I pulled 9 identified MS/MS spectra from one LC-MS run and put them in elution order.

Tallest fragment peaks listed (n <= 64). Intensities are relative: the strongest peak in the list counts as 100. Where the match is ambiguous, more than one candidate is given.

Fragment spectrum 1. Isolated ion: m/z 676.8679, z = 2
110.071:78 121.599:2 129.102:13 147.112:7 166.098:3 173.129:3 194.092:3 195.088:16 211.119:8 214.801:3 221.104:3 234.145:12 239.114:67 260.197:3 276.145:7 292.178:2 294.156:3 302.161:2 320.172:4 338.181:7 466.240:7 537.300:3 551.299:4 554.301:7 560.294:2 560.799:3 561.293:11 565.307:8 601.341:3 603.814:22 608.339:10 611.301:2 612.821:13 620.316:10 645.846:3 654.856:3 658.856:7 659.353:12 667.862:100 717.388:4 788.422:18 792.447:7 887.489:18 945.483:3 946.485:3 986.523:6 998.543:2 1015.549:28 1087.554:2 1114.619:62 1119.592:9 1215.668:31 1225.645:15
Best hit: HTVQVARPTESK
Match confidence: confident, 99%
Peak assignments:
110.071 78 immonium H
121.599 2 ?
129.102 13 y1-18
147.112 7 y1
166.098 3 ?
173.129 3 ?
194.092 3 ?
195.088 16 ?
211.119 8 a2
214.801 3 ?
221.104 3 b2-18
234.145 12 y2
239.114 67 b2
260.197 3 ?
276.145 7 ?
292.178 2 ?
294.156 3 ?
302.161 2 ?
320.172 4 b3-18
338.181 7 b3
466.240 7 b4
537.300 3 ?
551.299 4 b10-18(2+)
554.301 7 ?
560.294 2 b10(2+)
560.799 3 b10(2+) M+1
561.293 11 y5
565.307 8 b5
601.341 3 ?
603.814 22 b11(2+)
608.339 10 y11(2+)
611.301 2 ?
612.821 13 ?
620.316 10 ?
645.846 3 ?
654.856 3 ?
658.856 7 ?
659.353 12 ?
667.862 100 precursor-18(2+)
717.388 4 y6
788.422 18 y7
792.447 7 b7
887.489 18 y8
945.483 3 ?
946.485 3 ?
986.523 6 ?
998.543 2 ?
1015.549 28 y9
1087.554 2 ?
1114.619 62 y10
1119.592 9 b10
1215.668 31 y11
1225.645 15 ?

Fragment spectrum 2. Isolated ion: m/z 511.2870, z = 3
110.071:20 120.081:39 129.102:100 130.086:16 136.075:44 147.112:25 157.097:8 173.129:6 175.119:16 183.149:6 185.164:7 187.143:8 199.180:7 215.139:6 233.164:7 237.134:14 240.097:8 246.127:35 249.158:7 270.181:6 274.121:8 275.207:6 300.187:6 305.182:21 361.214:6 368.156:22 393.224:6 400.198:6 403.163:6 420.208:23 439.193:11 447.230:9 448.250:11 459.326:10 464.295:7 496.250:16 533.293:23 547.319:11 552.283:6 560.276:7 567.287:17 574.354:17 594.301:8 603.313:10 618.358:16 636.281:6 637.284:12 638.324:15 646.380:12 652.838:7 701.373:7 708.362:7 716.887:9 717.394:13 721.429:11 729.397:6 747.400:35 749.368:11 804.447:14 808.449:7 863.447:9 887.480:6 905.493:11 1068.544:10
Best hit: VKVHYTGTLLDGTK
Match confidence: confident, 99%
Peak assignments:
110.071 20 immonium H
120.081 39 ?
129.102 100 y1-18
130.086 16 y1-17
136.075 44 immonium Y
147.112 25 y1
157.097 8 ?
173.129 6 ?
175.119 16 ?
183.149 6 ?
185.164 7 ?
187.143 8 ?
199.180 7 ?
215.139 6 ?
233.164 7 ?
237.134 14 ?
240.097 8 ?
246.127 35 ?
249.158 7 ?
270.181 6 ?
274.121 8 ?
275.207 6 ?
300.187 6 ?
305.182 21 y3
361.214 6 ?
368.156 22 ?
393.224 6 b7(2+)
400.198 6 internal VHY
403.163 6 ?
420.208 23 y4
439.193 11 ?
447.230 9 ?
448.250 11 ?
459.326 10 ?
464.295 7 b4
496.250 16 ?
533.293 23 y5
547.319 11 ?
552.283 6 ?
560.276 7 ?
567.287 17 ?
574.354 17 ?
594.301 8 y11-18(2+)
603.313 10 y11(2+)
618.358 16 ?
636.281 6 ?
637.284 12 ?
638.324 15 ?
646.380 12 y6
652.838 7 y12(2+)
701.373 7 ?
708.362 7 ?
716.887 9 y13(2+)
717.394 13 y13(2+) M+1
721.429 11 ?
729.397 6 ?
747.400 35 ?
749.368 11 ?
804.447 14 y8
808.449 7 ?
863.447 9 ?
887.480 6 y9-18
905.493 11 y9
1068.544 10 y10

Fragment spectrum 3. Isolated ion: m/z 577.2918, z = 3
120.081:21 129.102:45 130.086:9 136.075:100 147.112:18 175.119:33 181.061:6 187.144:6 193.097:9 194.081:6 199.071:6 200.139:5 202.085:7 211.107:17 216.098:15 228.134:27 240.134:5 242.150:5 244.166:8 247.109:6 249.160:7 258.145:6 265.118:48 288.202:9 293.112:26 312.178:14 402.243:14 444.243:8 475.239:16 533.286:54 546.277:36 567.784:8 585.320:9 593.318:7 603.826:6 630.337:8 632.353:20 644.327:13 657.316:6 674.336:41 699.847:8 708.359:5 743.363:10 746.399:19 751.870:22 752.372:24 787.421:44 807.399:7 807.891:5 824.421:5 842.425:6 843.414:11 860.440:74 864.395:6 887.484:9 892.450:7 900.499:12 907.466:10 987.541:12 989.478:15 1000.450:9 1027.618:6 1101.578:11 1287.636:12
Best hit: VQSQGENSLLQAYHR
Match confidence: confident, 99%
Peak assignments:
120.081 21 ?
129.102 45 ?
130.086 9 ?
136.075 100 immonium Y
147.112 18 ?
175.119 33 y1
181.061 6 ?
187.144 6 ?
193.097 9 ?
194.081 6 ?
199.071 6 ?
200.139 5 a2
202.085 7 ?
211.107 17 b2-17
216.098 15 internal QS
228.134 27 b2
240.134 5 ?
242.150 5 internal LQ
244.166 8 ?
247.109 6 ?
249.160 7 ?
258.145 6 ?
265.118 48 ?
288.202 9 ?
293.112 26 ?
312.178 14 y2
402.243 14 ?
444.243 8 ?
475.239 16 y3
533.286 54 ?
546.277 36 y4
567.784 8 ?
585.320 9 ?
593.318 7 ?
603.826 6 ?
630.337 8 ?
632.353 20 ?
644.327 13 y11(2+)
657.316 6 y5-17
674.336 41 y5
699.847 8 y12-17(2+)
708.359 5 y12(2+)
743.363 10 y13-17(2+)
746.399 19 ?
751.870 22 y13(2+)
752.372 24 y13(2+) M+1
787.421 44 y6
807.399 7 ?
807.891 5 ?
824.421 5 ?
842.425 6 ?
843.414 11 ?
860.440 74 ?
864.395 6 ?
887.484 9 ?
892.450 7 ?
900.499 12 y7
907.466 10 ?
987.541 12 y8
989.478 15 ?
1000.450 9 ?
1027.618 6 ?
1101.578 11 y9
1287.636 12 y11

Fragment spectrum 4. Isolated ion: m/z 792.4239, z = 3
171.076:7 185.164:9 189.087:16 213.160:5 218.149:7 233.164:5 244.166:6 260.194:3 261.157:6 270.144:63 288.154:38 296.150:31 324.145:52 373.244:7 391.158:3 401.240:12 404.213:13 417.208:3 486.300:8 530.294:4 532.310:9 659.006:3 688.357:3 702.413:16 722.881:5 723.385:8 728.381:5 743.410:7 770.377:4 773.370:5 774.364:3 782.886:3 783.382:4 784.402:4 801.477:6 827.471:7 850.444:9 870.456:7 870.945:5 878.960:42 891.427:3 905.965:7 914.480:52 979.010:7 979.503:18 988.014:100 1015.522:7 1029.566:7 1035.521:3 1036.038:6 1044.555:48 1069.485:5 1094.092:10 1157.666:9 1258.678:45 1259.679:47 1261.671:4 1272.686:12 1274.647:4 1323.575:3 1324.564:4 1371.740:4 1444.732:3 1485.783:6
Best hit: TSVIFAGDVNVDKNNVGIKGEAK
Match confidence: confident, 99%
Peak assignments:
171.076 7 b2-18
185.164 9 internal VI-28
189.087 16 b2
213.160 5 internal VI
218.149 7 y2
233.164 5 internal IF-28
244.166 6 ?
260.194 3 ?
261.157 6 internal IF
270.144 63 b3-18
288.154 38 b3
296.150 31 ?
324.145 52 ?
373.244 7 a4
391.158 3 internal FAGD
401.240 12 b4
404.213 13 y4
417.208 3 ?
486.300 8 ?
530.294 4 b5-18
532.310 9 y5
659.006 3 ?
688.357 3 ?
702.413 16 y7
722.881 5 ?
723.385 8 ?
728.381 5 ?
743.410 7 y14(2+)
770.377 4 ?
773.370 5 ?
774.364 3 ?
782.886 3 ?
783.382 4 ?
784.402 4 ?
801.477 6 y8
827.471 7 ?
850.444 9 y16(2+)
870.456 7 y17-17(2+)
870.945 5 ?
878.960 42 y17(2+)
891.427 3 ?
905.965 7 y18-17(2+)
914.480 52 y18(2+)
979.010 7 y19-18(2+)
979.503 18 y19-17(2+)
988.014 100 y19(2+)
1015.522 7 ?
1029.566 7 y10
1035.521 3 ?
1036.038 6 y20-17(2+)
1044.555 48 y20(2+)
1069.485 5 ?
1094.092 10 y21(2+)
1157.666 9 y11
1258.678 45 ?
1259.679 47 ?
1261.671 4 ?
1272.686 12 y12
1274.647 4 ?
1323.575 3 ?
1324.564 4 ?
1371.740 4 ?
1444.732 3 ?
1485.783 6 y14

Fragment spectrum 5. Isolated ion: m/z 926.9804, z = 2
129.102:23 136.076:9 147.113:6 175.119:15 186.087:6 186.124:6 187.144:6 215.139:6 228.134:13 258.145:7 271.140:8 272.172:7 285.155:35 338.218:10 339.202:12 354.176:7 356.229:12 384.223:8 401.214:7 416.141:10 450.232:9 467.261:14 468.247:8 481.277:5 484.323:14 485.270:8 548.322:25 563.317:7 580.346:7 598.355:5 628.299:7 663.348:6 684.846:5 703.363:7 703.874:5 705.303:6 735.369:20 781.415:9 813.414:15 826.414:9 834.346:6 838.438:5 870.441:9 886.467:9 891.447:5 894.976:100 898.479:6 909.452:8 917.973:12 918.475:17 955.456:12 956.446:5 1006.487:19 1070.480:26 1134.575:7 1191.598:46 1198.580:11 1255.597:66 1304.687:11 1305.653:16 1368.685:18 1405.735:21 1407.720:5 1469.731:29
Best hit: LNGVTIGKDEYDIM(ox)LR
Match confidence: confident, 99%
Peak assignments:
129.102 23 ?
136.076 9 immonium Y
147.113 6 ?
175.119 15 y1
186.087 6 ?
186.124 6 internal GK
187.144 6 internal TI-28
215.139 6 internal TI
228.134 13 b2
258.145 7 internal GVT
271.140 8 internal NGV
272.172 7 ?
285.155 35 b3
338.218 10 ?
339.202 12 ?
354.176 7 ?
356.229 12 a4
384.223 8 b4
401.214 7 ?
416.141 10 ?
450.232 9 ?
467.261 14 b5-18
468.247 8 b5-17
481.277 5 ?
484.323 14 y4-64
485.270 8 b5
548.322 25 y4
563.317 7 ?
580.346 7 b6-18
598.355 5 b6
628.299 7 y10(2+)
663.348 6 y5
684.846 5 y11(2+)
703.363 7 ?
703.874 5 ?
705.303 6 ?
735.369 20 y12(2+)
781.415 9 y14-64(2+)
813.414 15 y14(2+)
826.414 9 y6
834.346 6 ?
838.438 5 y15-64(2+)
870.441 9 y15(2+)
886.467 9 ?
891.447 5 ?
894.976 100 precursor-64(2+)
898.479 6 ?
909.452 8 ?
917.973 12 precursor-18(2+)
918.475 17 precursor-18(2+) M+1
955.456 12 y7
956.446 5 ?
1006.487 19 y8-64
1070.480 26 y8
1134.575 7 y9-64
1191.598 46 y10-64
1198.580 11 y9
1255.597 66 y10
1304.687 11 y11-64
1305.653 16 ?
1368.685 18 y11
1405.735 21 y12-64
1407.720 5 ?
1469.731 29 y12

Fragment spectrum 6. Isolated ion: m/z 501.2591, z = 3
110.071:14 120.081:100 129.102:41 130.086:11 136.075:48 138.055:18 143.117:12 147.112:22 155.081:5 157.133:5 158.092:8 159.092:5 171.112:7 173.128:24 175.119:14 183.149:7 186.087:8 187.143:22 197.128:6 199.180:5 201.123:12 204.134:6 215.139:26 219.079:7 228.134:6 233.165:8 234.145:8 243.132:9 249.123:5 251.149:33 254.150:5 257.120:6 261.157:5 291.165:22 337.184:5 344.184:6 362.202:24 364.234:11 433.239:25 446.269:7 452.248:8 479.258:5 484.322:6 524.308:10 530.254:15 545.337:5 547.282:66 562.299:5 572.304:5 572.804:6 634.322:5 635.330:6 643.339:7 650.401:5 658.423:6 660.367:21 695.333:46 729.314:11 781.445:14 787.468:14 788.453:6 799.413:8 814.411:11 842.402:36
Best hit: LHIDTDFLNAAGSK
Match confidence: confident, 99%
Peak assignments:
110.071 14 immonium H
120.081 100 immonium F
129.102 41 y1-18
130.086 11 y1-17
136.075 48 ?
138.055 18 ?
143.117 12 ?
147.112 22 y1
155.081 5 ?
157.133 5 ?
158.092 8 internal NA-28
159.092 5 ?
171.112 7 ?
173.128 24 ?
175.119 14 ?
183.149 7 ?
186.087 8 internal NA
187.143 22 ?
197.128 6 ?
199.180 5 ?
201.123 12 ?
204.134 6 ?
215.139 26 ?
219.079 7 ?
228.134 6 internal LN
233.165 8 internal FL-28
234.145 8 y2
243.132 9 ?
249.123 5 ?
251.149 33 b2
254.150 5 ?
257.120 6 ?
261.157 5 internal FL
291.165 22 y3
337.184 5 ?
344.184 6 ?
362.202 24 y4
364.234 11 b3
433.239 25 y5
446.269 7 ?
452.248 8 ?
479.258 5 b4
484.322 6 ?
524.308 10 ?
530.254 15 y6-17
545.337 5 ?
547.282 66 y6
562.299 5 b5-18
572.304 5 ?
572.804 6 ?
634.322 5 ?
635.330 6 ?
643.339 7 y7-17
650.401 5 ?
658.423 6 ?
660.367 21 y7
695.333 46 b6
729.314 11 ?
781.445 14 ?
787.468 14 ?
788.453 6 ?
799.413 8 ?
814.411 11 a7
842.402 36 b7
Apparently also in the isolation window: TLEIVSLAR/2 at m/z 501.30, with y1 175.119, b2 215.139, y4 446.269, y5 545.337, y6 658.423, y7 787.468

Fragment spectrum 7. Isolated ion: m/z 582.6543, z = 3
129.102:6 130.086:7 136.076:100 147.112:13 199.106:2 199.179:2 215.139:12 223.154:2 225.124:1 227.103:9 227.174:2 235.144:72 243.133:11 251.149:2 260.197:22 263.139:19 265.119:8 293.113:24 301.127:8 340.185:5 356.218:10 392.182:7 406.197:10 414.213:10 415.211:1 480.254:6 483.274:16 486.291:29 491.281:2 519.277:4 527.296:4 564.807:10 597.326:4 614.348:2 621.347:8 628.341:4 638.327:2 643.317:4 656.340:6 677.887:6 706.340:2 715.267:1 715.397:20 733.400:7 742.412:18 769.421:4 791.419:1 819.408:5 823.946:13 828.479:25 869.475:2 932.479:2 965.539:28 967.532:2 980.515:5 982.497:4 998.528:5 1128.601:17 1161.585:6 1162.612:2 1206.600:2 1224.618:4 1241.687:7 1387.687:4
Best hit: VYEILYHLTQPEIK
Match confidence: confident, 99%
Peak assignments:
129.102 6 y1-18
130.086 7 y1-17
136.076 100 immonium Y
147.112 13 y1
199.106 2 internal PE-28
199.179 2 internal IL-28
215.139 12 internal LT
223.154 2 internal HL-28
225.124 1 internal EI-18
227.103 9 internal PE
227.174 2 internal IL
235.144 72 a2
243.133 11 internal EI
251.149 2 internal HL
260.197 22 y2
263.139 19 b2
265.119 8 internal YE-28
293.113 24 internal YE
301.127 8 internal YH
340.185 5 internal PEI
356.218 10 internal EIL
392.182 7 b3
406.197 10 internal YEI
414.213 10 internal LYH
415.211 1 ?
480.254 6 internal HLTQ
483.274 16 y8(2+)
486.291 29 y4
491.281 2 ?
519.277 4 internal YEIL
527.296 4 internal ILYH
564.807 10 y9(2+)
597.326 4 y5-17
614.348 2 y5
621.347 8 y10(2+)
628.341 4 ?
638.327 2 ?
643.317 4 ?
656.340 6 ?
677.887 6 y11(2+)
706.340 2 ?
715.267 1 ?
715.397 20 y6
733.400 7 y12-18(2+)
742.412 18 y12(2+)
769.421 4 ?
791.419 1 b13-18(2+)
819.408 5 ?
823.946 13 y13(2+)
828.479 25 y7
869.475 2 ?
932.479 2 ?
965.539 28 y8
967.532 2 ?
980.515 5 ?
982.497 4 ?
998.528 5 ?
1128.601 17 y9
1161.585 6 ?
1162.612 2 ?
1206.600 2 ?
1224.618 4 ?
1241.687 7 y10
1387.687 4 ?

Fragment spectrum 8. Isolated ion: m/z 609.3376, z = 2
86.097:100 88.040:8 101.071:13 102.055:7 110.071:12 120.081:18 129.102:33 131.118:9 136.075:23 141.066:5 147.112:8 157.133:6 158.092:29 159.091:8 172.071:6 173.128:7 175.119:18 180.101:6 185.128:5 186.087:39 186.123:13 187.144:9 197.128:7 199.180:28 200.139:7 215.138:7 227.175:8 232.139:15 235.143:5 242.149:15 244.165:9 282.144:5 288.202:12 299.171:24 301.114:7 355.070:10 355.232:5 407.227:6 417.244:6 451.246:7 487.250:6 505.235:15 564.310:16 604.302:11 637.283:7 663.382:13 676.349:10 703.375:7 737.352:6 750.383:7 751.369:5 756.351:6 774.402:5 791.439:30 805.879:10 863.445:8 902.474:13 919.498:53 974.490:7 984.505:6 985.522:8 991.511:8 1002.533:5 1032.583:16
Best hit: NAIQQVFELR
Match confidence: confident, 99%
Peak assignments:
86.097 100 immonium L/I
88.040 8 ?
101.071 13 immonium Q
102.055 7 immonium E
110.071 12 ?
120.081 18 immonium F
129.102 33 ?
131.118 9 ?
136.075 23 ?
141.066 5 ?
147.112 8 ?
157.133 6 internal AI-28
158.092 29 a2
159.091 8 ?
172.071 6 ?
173.128 7 ?
175.119 18 y1
180.101 6 ?
185.128 5 internal AI
186.087 39 b2
186.123 13 ?
187.144 9 ?
197.128 7 ?
199.180 28 ?
200.139 7 ?
215.138 7 ?
227.175 8 ?
232.139 15 ?
235.143 5 ?
242.149 15 internal IQ
244.165 9 ?
282.144 5 b3-17
288.202 12 y2
299.171 24 b3
301.114 7 ?
355.070 10 ?
355.232 5 ?
407.227 6 ?
417.244 6 y3
451.246 7 y7-18(2+)
487.250 6 ?
505.235 15 ?
564.310 16 y4
604.302 11 ?
637.283 7 ?
663.382 13 y5
676.349 10 ?
703.375 7 ?
737.352 6 ?
750.383 7 ?
751.369 5 ?
756.351 6 ?
774.402 5 ?
791.439 30 y6
805.879 10 ?
863.445 8 ?
902.474 13 y7-17
919.498 53 y7
974.490 7 ?
984.505 6 ?
985.522 8 ?
991.511 8 ?
1002.533 5 ?
1032.583 16 y8

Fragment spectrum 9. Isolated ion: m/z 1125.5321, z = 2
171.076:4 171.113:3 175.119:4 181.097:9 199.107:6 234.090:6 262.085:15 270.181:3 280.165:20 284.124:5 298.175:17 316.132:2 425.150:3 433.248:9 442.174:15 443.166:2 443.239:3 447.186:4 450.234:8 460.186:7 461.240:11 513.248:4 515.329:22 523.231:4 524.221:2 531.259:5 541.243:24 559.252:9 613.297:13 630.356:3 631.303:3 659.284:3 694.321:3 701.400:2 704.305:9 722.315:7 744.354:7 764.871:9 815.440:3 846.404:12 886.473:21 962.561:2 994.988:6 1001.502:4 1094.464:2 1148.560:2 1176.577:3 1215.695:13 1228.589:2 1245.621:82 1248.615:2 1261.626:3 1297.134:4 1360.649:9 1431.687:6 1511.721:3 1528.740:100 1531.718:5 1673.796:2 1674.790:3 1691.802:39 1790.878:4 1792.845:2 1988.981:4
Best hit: C(cam)TPTVYPADPFDANADAGVLR
Match confidence: confident, 99%
Peak assignments:
171.076 4 ?
171.113 3 internal TP-28
175.119 4 y1
181.097 9 internal TP-18
199.107 6 internal TP
234.090 6 a2
262.085 15 b2
270.181 3 internal GVL
280.165 20 internal PTV-18
284.124 5 internal PAD
298.175 17 internal PTV
316.132 2 ?
425.150 3 ?
433.248 9 ?
442.174 15 b4-18
443.166 2 ?
443.239 3 ?
447.186 4 internal YPAD
450.234 8 ?
460.186 7 b4
461.240 11 internal PTVY
513.248 4 ?
515.329 22 y5
523.231 4 ?
524.221 2 ?
531.259 5 a5
541.243 24 b5-18
559.252 9 b5
613.297 13 ?
630.356 3 y6
631.303 3 ?
659.284 3 ?
694.321 3 a6
701.400 2 y7
704.305 9 b6-18
722.315 7 b6
744.354 7 ?
764.871 9 y15(2+)
815.440 3 y8
846.404 12 y16(2+)
886.473 21 y9
962.561 2 ?
994.988 6 y19(2+)
1001.502 4 y10
1094.464 2 ?
1148.560 2 y11
1176.577 3 ?
1215.695 13 ?
1228.589 2 y12-17
1245.621 82 y12
1248.615 2 ?
1261.626 3 ?
1297.134 4 ?
1360.649 9 y13
1431.687 6 y14
1511.721 3 y15-17
1528.740 100 y15
1531.718 5 ?
1673.796 2 y16-18
1674.790 3 y16-18 M+1
1691.802 39 y16
1790.878 4 y17
1792.845 2 ?
1988.981 4 y19

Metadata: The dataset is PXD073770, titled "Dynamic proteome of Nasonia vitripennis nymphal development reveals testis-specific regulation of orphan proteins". This sample is of Nasonia vitripennis origin. The peptides come from proteins digested with trypsin. Acquisition was done on Q Exactive HF.